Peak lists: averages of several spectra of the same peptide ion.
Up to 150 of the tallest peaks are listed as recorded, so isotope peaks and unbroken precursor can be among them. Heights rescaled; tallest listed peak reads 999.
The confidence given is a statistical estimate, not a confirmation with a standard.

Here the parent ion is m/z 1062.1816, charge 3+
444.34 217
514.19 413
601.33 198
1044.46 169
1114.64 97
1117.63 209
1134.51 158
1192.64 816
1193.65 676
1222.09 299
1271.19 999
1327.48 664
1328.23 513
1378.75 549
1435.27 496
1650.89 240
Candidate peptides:
1. TAGSSGANPFAC(mmts)IAAGIASLWGPAHGGANEAALK	0.60
Peak annotations: 514.19 [b7-18], 601.33 [y19-18^3+], 1117.63 [y12-18], 1192.64 [y13], 1193.65 [y13 isotope], 1222.09 [y25^2+], 1327.48 [y27^2+ or b29^2+], 1378.75 [y14]

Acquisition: The sample was prepared from Escherichia coli. Fragmentation was done with HCD. Fragment masses are of low resolution, good to about 0.5 m/z.